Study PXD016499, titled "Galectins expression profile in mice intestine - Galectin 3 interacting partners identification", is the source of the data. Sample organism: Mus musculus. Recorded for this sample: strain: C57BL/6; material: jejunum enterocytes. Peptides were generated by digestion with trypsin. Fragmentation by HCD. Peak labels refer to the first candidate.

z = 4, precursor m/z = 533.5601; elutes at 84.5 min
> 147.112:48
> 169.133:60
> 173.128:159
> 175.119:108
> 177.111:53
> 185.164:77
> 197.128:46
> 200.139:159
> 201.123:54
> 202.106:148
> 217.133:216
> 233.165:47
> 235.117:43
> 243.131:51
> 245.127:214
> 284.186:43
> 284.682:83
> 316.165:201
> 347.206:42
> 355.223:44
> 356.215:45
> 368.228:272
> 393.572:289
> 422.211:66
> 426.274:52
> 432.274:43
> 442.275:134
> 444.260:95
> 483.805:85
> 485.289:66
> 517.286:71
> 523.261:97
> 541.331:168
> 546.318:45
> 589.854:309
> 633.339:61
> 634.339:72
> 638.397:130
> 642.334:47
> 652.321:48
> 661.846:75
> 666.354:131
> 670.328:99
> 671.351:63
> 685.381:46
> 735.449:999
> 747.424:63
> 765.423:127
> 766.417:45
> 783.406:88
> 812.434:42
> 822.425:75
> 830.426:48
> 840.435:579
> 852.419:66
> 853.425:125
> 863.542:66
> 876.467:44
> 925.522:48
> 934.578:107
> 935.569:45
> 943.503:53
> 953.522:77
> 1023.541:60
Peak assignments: 169.133 = int(PV-CO); 175.119 = y1; 197.128 = int(PV); 200.139 = a3; 217.133 = int(PF-CO); 245.127 = int(PF); 316.165 = int(PFA); 347.206 = int(FAK); 368.228 = y7 2+; 393.572 = y11 3+; 422.211 = b4; 432.274 = y8 2+; 442.275 = y4; 444.260 = int(PFAK); 523.261 = b5; 541.331 = y10 2+; 589.854 = y11 2+; 638.397 = y6; 642.334 = a6; 652.321 = b6-H2O; 670.328 = b6; 735.449 = y7; 747.424 = b14 2+; 783.406 = b7; 812.434 = a8; 822.425 = b8-H2O; 840.435 = b8; 863.542 = y8; 925.522 = a9; 934.578 = y9; 953.522 = b9
Peptide: AGVH[+57.0215]TFLGIPFAKPPVGPLR
ID confidence: 0.40
Other contenders: [+57.0215]-AGVHTFLGIPFAKPPVGPLR (prob. 0.30)
These differ only in where the modification sits.